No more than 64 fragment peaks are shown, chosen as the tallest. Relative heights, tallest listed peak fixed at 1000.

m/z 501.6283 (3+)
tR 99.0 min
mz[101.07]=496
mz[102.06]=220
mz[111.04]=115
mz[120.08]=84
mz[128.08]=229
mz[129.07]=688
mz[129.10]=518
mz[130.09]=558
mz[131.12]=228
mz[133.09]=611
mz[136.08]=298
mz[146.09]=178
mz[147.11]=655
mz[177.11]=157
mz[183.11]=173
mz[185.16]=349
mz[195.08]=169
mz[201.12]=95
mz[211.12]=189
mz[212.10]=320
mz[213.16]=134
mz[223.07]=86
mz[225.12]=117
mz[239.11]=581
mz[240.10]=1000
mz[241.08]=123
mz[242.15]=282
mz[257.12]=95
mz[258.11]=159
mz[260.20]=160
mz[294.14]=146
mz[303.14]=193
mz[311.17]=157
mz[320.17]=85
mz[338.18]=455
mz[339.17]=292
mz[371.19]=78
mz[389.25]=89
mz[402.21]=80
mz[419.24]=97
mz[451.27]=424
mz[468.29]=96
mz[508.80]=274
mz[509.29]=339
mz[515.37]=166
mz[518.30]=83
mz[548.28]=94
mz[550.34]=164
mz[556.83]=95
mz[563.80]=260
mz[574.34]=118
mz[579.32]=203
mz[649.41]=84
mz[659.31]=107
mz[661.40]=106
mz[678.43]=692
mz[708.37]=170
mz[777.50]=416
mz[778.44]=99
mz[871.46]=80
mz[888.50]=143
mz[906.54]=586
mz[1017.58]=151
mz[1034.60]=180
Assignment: QQVLQEVYRVLK (prob. 99%)
Calculated monoisotopic mass: 1501.8617 Da | Matched intensity: 68% | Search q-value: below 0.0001 | Protein: Arsenite methyltransferase (As3mt, Q91WU5) | Protein positions: 166-177 | Species: Mus musculus | Stretches of unproven order: R9-V10
Annotated peaks:
* 147.11 = y1
* 260.20 = y2
* 515.37 = y4
* 678.43 = y5
* 777.50 = y6
* 389.25 = y6(2+)
* 906.54 = y7
* 1034.60 = y8
* 574.34 = y9(2+)
* 257.12 = b2
* 129.10 = y1-18
* 130.09 = y1-17
* 661.40 = y5-17
* 1017.58 = y8-17
* 508.80 = y8-18(2+)
* 509.29 = y8-17(2+)
* 239.11 = b2-18
* 240.10 = b2-17
* 338.18 = b3-18
* 339.17 = b3-17
* 451.27 = b4-18
* 579.32 = b5-18
* 708.37 = b6-18
* 563.80 = b9-18(2+)
* 101.07 = a1
* 185.16 = int. VL-28
* 213.16 = int. VL
* 242.15 = int. LQ
* 258.11 = int. QE
* 320.17 = int. YR
* 371.19 = int. LQE
* 419.24 = int. VYR
* 518.30 = int. VYRV
* 548.28 = int. EVYR
* 102.06 = imm. E
* 136.08 = imm. Y

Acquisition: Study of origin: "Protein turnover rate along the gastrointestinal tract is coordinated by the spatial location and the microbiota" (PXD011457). Sample origin: Mus musculus. Proteins were proteolysed with trypsin. The fragmentation method was HCD.